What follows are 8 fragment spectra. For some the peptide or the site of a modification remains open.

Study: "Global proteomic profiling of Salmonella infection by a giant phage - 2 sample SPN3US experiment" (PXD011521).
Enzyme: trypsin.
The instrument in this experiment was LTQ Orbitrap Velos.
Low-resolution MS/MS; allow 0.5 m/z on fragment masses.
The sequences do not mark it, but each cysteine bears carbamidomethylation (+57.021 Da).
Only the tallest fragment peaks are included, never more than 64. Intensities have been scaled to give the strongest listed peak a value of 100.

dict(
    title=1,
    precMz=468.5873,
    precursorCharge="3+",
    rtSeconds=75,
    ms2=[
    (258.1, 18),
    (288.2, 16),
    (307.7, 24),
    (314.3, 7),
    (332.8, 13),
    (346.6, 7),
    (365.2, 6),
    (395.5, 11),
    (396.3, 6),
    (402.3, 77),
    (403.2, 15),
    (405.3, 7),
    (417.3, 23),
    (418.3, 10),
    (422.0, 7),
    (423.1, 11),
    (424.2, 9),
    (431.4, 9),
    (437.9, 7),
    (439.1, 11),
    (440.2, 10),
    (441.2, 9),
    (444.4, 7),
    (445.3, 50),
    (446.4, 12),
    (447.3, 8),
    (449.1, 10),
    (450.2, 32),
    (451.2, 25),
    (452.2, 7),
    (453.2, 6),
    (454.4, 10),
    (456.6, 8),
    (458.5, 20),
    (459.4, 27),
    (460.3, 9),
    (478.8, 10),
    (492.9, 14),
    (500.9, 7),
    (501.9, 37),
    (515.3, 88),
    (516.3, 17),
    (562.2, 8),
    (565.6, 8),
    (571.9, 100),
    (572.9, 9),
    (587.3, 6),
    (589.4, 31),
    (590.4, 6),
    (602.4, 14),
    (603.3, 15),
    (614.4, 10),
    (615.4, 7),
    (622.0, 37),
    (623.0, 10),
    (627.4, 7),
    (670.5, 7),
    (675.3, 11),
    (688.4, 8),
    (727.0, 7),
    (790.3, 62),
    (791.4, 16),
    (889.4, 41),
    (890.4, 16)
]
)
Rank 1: VPYSDLDVLNLR - confident, 99%
Modified residues: none
Theoretical neutral mass: 1402.7456 Da
Explained intensity: 46%
Precursor neutral mass: 1402.740 Da
Residues whose order the peaks leave open: V1-D5, L11-R12
Ions assigned:
258.1  y4^2+
288.2  y2
307.7  y5^2+
365.2  y6^2+
402.3  y3
403.2  y3 isotope
422.0  y7^2+
445.3  b8^2+
492.9  b9-18^2+
501.9  b9^2+
515.3  y4
516.3  y4 isotope
562.2  b5
614.4  y5
675.3  b6
790.3  b7
791.4  b7 isotope
889.4  b8
890.4  b8 isotope

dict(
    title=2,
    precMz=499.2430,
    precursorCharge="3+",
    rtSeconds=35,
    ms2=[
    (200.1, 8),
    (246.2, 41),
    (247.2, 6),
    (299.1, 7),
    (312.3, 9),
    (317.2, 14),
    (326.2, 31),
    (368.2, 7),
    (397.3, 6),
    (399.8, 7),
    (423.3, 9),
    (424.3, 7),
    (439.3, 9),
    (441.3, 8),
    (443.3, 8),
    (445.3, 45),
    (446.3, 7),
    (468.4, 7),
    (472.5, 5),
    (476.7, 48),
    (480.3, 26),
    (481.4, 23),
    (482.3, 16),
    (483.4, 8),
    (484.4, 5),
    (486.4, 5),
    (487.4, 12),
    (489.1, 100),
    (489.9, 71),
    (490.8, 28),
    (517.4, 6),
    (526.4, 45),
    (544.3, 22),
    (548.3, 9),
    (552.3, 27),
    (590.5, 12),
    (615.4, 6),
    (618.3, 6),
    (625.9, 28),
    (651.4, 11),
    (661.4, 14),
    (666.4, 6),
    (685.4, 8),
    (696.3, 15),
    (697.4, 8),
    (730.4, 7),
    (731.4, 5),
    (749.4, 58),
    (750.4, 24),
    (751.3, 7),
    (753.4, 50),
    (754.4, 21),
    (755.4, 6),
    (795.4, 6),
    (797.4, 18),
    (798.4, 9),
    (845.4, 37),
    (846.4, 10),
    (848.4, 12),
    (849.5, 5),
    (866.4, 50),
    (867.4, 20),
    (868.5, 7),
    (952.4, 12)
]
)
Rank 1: HSVNNVDDAVQAAR - confident, 99%
Modified residues: none
Theoretical neutral mass: 1494.7175 Da
Explained intensity: 37%
Precursor neutral mass: 1494.707 Da
Residues whose order the peaks leave open: H1-N5
Ions assigned:
246.2  y2
317.2  y3
326.2  b6^2+
423.3  y8^2+
441.3  b8^2+
445.3  y4
446.3  y4 isotope
476.7  b9^2+
517.4  b10-18^2+
526.4  b10^2+
544.3  y5
552.3  b5
590.5  b11^2+
615.4  y6
625.9  b12^2+
651.4  b6
661.4  b13^2+
730.4  y7
845.4  y8
846.4  y8 isotope
952.4  b9

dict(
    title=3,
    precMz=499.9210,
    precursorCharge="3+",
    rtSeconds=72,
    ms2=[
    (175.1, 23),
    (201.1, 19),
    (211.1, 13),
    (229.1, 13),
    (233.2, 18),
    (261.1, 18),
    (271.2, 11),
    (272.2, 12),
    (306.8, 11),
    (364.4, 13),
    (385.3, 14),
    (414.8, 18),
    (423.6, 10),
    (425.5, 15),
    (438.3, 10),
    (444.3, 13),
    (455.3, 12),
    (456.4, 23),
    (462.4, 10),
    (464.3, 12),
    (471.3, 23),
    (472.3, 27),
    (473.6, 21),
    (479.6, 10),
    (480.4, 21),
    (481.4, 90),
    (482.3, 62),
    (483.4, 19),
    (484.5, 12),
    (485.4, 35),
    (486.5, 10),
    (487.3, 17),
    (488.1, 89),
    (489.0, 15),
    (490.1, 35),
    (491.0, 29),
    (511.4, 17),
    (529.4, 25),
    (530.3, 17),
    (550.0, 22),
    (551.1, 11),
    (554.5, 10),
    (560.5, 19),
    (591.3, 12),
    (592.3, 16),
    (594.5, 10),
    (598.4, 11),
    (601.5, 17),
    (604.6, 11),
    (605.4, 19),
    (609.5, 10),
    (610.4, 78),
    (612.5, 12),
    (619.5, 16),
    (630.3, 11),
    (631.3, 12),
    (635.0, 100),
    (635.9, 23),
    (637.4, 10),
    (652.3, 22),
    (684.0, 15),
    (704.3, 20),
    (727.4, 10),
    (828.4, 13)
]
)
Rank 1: LFDYLTDTGSLPR - confident, 99%
Modified residues: none
Theoretical neutral mass: 1496.7511 Da
Explained intensity: 24%
Precursor neutral mass: 1496.741 Da
Residues whose order the peaks leave open: L1-F2, D3-Y4, T6-D7
Ions assigned:
175.1  y1
233.2  a2
261.1  b2
272.2  y2
385.3  y3
455.3  y4-17
472.3  y4
480.4  y9^2+
485.4  b8^2+
529.4  y5
610.4  y11-18^2+
619.5  y11^2+
630.3  y6
652.3  b5

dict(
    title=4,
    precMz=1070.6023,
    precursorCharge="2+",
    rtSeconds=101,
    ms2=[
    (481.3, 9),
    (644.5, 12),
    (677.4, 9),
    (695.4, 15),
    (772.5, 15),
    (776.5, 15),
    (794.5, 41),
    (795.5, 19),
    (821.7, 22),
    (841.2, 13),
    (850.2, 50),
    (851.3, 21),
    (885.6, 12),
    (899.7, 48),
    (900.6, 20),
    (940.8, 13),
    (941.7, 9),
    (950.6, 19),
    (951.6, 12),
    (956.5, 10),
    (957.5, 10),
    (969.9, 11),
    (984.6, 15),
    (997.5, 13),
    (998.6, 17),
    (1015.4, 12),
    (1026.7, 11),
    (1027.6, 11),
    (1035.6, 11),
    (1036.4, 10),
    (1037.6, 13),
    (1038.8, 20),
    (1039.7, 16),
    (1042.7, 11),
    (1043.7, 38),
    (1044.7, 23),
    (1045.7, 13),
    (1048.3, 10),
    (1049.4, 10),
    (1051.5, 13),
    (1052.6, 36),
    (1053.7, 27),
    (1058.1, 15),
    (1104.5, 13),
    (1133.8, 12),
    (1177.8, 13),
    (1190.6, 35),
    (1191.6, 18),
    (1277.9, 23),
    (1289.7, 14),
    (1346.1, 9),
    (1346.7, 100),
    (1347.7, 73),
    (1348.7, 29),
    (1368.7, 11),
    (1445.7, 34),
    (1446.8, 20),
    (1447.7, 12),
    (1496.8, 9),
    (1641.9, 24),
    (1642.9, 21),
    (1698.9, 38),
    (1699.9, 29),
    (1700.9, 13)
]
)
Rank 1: TAGIVGPVVGVM(ox)GTLQALEAIK - leaning, 80% or TAGVLGPVVGVM(ox)GTLQALEAIK - doubtful, 15%
Another sequence also explains some of the peaks.
Precursor neutral mass: 2139.190 Da
Ions assigned (top candidate):
481.3  b6-18
644.5  y6
677.4  b8-18
695.4  b8
772.5  y7
776.5  b9-18
794.5  b9
795.5  b9 isotope
821.7  y16^2+
850.2  y17^2+
885.6  y8
899.7  y18^2+
950.6  b11
951.6  b11 isotope
984.6  y20^2+
1043.7  y10
1044.7  y10 isotope
1190.6  y11
1191.6  y11 isotope
1289.7  y12
1346.7  y13
1347.7  y13 isotope
1368.7  b15
1445.7  y14
1446.8  y14 isotope
1496.8  b16
1641.9  y16
1642.9  y16 isotope
1698.9  y17
1699.9  y17 isotope

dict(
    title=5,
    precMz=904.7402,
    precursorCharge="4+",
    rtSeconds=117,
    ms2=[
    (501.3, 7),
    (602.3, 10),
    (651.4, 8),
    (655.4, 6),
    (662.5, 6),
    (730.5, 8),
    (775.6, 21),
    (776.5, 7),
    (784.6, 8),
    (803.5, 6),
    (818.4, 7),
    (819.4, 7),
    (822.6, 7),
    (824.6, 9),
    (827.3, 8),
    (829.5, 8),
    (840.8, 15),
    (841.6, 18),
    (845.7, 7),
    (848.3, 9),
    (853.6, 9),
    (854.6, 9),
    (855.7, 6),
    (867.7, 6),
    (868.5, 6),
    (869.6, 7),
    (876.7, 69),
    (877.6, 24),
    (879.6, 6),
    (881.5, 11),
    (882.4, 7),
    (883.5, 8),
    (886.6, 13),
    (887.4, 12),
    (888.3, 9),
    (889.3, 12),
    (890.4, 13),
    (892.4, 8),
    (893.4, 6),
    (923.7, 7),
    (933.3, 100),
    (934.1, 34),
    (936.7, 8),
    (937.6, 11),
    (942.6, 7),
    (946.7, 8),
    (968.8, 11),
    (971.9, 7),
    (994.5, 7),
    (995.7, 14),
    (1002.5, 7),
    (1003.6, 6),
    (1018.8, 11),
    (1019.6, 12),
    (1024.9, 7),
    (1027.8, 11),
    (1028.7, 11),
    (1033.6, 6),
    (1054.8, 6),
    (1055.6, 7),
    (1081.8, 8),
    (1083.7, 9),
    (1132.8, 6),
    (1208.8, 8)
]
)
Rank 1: IDPILVSDPAQVATM(ox)LAPVLTGNDLILVQGAGNVGK - fairly confident, 90%
Modified residues: oxidation on M15
Theoretical neutral mass: 3614.9593 Da
Explained intensity: 33%
Precursor neutral mass: 3614.932 Da
Residues whose order the peaks leave open: I1-V6, S7-D8, P9-L16, P18-T21, G22-L25, G30-K36
Ions assigned:
602.3  y7
651.4  b6
730.5  y8
829.5  y9
853.6  b8
876.7  b17^2+
933.3  y19^2+
942.6  y10
968.8  y20^2+
1055.6  y11
1081.8  b21^2+

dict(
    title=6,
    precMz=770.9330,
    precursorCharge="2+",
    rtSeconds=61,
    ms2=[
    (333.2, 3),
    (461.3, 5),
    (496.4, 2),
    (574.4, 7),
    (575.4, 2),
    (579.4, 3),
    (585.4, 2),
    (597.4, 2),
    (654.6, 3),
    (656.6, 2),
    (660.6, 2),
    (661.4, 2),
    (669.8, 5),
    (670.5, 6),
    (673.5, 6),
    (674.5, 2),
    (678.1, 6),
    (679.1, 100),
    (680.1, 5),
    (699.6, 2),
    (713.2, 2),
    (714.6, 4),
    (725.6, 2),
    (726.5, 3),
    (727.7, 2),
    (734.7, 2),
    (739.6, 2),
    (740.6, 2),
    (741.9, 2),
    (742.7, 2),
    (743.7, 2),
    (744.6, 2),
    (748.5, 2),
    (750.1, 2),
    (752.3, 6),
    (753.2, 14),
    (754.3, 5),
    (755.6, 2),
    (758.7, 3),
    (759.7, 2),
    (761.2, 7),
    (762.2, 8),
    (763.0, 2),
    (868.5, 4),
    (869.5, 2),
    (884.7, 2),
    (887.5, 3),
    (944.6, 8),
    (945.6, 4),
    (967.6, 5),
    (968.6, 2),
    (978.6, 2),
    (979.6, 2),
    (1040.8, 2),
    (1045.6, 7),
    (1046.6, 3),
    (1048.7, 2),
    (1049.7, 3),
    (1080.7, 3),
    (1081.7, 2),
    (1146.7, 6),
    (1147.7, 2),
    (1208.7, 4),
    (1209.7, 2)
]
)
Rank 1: IAPLTTGDVVLQSAR - confident, 99%
Modified residues: none
Theoretical neutral mass: 1539.8621 Da
Explained intensity: 63%
Precursor neutral mass: 1539.851 Da
Residues whose order the peaks leave open: I1-A2, P3-L4, D8-V9, S13-R15
Ions assigned:
333.2  y3
461.3  y4
496.4  b5
574.4  y5
575.4  y5 isotope
579.4  b6-18
597.4  b6
654.6  b7
673.5  y6
674.5  y6 isotope
679.1  y13^2+
762.2  prec-18^2+
868.5  b9
887.5  y8
944.6  y9
945.6  y9 isotope
967.6  b10
968.6  b10 isotope
1045.6  y10
1046.6  y10 isotope
1080.7  b11
1081.7  b11 isotope
1146.7  y11
1147.7  y11 isotope
1208.7  b12
1209.7  b12 isotope

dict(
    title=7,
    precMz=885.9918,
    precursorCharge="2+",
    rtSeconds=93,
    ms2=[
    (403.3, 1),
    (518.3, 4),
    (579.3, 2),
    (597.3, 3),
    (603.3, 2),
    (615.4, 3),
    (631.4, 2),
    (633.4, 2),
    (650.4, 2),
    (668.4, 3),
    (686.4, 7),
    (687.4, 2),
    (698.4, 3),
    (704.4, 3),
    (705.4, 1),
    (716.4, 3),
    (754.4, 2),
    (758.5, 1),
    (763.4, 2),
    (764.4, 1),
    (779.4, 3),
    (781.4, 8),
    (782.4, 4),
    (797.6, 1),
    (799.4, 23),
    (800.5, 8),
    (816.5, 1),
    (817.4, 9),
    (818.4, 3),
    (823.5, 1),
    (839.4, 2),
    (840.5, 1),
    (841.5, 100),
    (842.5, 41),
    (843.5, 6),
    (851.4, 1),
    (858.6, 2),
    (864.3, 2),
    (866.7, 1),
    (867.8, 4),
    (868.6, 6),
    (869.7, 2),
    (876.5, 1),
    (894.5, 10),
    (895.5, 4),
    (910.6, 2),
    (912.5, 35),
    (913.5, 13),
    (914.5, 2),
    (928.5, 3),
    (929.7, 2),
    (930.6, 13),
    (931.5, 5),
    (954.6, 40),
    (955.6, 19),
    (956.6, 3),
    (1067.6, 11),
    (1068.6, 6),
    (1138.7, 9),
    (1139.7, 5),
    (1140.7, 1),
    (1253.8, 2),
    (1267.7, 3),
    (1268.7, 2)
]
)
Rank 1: TITSTEALLPLLDEVR - confident, 99%
Modified residues: none
Theoretical neutral mass: 1769.9775 Da
Explained intensity: 79%
Precursor neutral mass: 1769.969 Da
Residues whose order the peaks leave open: T1-T5, P10-L11, D13-R16
Ions assigned:
518.3  y4
615.4  b6-18
631.4  y5
686.4  b7-18
687.4  b7-18 isotope
704.4  b7
705.4  b7 isotope
799.4  b8-18
800.5  b8-18 isotope
817.4  b8
818.4  b8 isotope
841.5  y7
842.5  y7 isotope
912.5  b9-18
913.5  b9-18 isotope
930.6  b9
931.5  b9 isotope
954.6  y8
955.6  y8 isotope
1067.6  y9
1068.6  y9 isotope
1138.7  y10
1139.7  y10 isotope
1253.8  b12
1267.7  y11
1268.7  y11 isotope

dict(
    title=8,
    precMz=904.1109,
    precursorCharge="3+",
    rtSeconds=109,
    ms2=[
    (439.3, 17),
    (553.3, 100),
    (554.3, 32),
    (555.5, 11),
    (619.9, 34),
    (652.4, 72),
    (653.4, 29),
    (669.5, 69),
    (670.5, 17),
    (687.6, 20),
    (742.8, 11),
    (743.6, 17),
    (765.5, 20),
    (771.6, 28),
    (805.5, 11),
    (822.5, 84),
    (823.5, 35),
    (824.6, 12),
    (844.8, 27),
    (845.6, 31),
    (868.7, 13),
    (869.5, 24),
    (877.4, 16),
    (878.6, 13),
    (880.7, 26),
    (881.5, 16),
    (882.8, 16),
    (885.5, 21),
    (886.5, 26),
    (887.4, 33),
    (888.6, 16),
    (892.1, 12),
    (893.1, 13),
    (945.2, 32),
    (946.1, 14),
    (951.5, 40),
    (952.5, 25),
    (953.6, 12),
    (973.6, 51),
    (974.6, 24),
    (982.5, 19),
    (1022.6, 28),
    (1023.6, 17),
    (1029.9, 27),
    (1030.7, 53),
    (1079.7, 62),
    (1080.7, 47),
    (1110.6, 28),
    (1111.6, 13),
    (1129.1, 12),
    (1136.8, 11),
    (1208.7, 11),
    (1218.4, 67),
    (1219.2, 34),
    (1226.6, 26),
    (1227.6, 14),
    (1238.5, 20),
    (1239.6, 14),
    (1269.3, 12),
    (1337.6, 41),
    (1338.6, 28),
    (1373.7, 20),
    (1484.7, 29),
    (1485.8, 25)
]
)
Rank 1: IPAEIGCQLQQVFGM(ox)AEGLVNYTR - confident, 99%
Modified residues: oxidation on M15
Theoretical neutral mass: 2709.3255 Da
Explained intensity: 66%
Precursor neutral mass: 2709.311 Da
Residues whose order the peaks leave open: I1-Q8, Q11-V12, T23-R24
Ions assigned:
439.3  y3
553.3  y4
554.3  y4 isotope
652.4  y5
653.4  y5 isotope
669.5  b12^2+
687.6  y12^2+
742.8  b13^2+
765.5  y6
771.6  b14^2+
805.5  y7-17
822.5  y7
823.5  y7 isotope
869.5  b8
880.7  b16^2+
945.2  b17^2+
951.5  y8
952.5  y8 isotope
973.6  b18^2+
982.5  b9
1022.6  y9
1023.6  y9 isotope
1029.9  b19^2+
1079.7  b20^2+
1110.6  b10
1111.6  b10 isotope
1136.8  b21^2+
1218.4  b22^2+
1226.6  y11
1227.6  y11 isotope
1337.6  b12
1338.6  b12 isotope
1373.7  y12
1484.7  b13
1485.8  b13 isotope